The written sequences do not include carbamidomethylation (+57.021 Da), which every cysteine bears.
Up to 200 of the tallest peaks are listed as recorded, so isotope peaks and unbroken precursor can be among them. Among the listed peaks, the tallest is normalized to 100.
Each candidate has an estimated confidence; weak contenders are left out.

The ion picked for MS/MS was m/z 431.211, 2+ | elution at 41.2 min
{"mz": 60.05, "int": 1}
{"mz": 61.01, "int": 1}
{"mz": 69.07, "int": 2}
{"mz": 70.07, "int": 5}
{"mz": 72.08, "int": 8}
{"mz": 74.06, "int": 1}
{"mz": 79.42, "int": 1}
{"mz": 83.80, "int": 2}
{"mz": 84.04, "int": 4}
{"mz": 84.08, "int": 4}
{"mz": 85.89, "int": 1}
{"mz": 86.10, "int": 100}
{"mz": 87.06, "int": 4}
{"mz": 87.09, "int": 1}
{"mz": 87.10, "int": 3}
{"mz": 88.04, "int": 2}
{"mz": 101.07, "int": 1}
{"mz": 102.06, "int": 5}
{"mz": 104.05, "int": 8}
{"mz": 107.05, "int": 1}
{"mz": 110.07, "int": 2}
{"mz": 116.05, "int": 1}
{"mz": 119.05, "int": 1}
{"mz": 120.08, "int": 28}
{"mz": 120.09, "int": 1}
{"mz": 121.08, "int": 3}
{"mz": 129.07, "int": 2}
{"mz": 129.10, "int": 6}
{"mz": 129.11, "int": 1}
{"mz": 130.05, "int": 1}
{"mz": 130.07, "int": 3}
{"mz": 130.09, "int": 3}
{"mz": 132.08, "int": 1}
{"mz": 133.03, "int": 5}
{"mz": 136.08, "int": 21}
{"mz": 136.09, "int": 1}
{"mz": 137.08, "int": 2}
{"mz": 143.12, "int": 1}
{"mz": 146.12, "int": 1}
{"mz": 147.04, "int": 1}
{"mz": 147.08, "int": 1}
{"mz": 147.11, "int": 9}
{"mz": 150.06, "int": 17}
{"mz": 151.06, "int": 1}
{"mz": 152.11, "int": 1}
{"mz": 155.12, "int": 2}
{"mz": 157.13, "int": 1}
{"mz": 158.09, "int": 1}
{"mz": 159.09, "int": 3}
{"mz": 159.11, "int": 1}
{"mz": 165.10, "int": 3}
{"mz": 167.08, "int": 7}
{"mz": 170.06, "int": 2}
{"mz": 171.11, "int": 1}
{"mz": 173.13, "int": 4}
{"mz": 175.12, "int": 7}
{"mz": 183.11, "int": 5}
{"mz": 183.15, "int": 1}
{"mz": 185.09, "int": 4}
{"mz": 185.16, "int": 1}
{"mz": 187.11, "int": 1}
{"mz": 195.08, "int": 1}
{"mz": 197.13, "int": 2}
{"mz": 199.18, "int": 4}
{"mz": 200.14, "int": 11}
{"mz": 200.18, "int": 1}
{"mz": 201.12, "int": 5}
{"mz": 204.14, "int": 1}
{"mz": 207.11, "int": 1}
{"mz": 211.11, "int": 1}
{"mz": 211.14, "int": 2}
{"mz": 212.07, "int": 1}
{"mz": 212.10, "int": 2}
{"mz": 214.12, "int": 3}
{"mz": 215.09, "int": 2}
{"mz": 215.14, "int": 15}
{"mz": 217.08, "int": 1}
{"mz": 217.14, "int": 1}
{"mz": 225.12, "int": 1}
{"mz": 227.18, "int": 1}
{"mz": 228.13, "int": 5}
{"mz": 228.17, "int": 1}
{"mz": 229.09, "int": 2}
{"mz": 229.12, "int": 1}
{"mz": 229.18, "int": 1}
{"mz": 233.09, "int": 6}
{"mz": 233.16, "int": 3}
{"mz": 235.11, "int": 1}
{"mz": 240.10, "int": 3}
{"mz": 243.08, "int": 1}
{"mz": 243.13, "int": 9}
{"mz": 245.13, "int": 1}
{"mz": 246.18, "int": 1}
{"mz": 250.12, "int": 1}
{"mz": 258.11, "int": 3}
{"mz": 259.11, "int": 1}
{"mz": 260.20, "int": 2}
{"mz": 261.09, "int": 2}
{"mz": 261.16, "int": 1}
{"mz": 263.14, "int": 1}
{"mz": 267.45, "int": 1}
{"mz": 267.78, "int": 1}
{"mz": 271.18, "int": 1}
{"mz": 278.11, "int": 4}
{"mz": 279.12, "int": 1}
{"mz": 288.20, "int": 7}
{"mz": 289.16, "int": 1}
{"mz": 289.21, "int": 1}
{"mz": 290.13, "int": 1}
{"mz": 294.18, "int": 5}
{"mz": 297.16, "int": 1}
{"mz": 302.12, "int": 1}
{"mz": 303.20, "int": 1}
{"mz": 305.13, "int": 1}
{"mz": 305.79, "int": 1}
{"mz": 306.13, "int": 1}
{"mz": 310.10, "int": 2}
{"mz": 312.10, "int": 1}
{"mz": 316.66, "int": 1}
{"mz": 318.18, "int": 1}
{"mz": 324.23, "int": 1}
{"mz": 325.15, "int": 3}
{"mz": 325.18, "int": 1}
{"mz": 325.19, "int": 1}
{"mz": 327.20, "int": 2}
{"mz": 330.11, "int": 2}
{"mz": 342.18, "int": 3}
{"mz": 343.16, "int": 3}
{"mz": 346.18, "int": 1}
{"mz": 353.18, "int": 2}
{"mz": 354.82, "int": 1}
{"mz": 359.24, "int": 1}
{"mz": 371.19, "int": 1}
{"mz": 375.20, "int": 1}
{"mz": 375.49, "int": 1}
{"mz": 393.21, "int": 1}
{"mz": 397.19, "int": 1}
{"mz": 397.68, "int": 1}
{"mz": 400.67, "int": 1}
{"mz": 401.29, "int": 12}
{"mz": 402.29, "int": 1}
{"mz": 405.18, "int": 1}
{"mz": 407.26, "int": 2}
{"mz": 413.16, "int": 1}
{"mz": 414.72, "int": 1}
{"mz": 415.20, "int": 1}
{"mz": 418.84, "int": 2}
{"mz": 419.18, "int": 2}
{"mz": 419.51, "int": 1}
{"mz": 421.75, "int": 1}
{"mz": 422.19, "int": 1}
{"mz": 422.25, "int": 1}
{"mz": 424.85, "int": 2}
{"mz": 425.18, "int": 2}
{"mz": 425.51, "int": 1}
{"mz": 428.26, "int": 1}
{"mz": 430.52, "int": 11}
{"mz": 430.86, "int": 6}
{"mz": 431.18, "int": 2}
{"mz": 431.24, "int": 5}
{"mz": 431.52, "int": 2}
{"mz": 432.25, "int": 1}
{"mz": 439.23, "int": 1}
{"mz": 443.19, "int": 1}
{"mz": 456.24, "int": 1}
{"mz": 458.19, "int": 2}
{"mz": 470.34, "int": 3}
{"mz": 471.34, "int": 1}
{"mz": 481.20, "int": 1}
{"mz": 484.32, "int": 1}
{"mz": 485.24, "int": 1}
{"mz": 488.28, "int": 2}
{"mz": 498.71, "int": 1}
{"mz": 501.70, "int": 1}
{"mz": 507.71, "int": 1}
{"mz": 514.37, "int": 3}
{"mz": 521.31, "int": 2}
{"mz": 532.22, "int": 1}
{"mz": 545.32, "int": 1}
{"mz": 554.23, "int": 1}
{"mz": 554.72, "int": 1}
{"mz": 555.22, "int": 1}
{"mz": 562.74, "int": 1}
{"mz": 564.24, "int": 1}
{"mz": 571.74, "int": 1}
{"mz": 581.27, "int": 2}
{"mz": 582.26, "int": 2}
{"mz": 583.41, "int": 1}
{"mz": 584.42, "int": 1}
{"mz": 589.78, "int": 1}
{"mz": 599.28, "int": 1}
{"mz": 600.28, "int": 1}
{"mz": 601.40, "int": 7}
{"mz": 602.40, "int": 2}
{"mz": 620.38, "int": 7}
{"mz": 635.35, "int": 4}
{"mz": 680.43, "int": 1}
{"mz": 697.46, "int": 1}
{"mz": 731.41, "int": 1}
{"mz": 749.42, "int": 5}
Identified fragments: no ion series assigned
Peptide call: none found

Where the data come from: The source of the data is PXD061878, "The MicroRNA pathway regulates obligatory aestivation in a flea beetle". This one is from Psylliodes chrysocephalus. The peptides come from proteins digested with trypsin. The mass spectrometer used was Q Exactive, with HCD as the fragmentation method.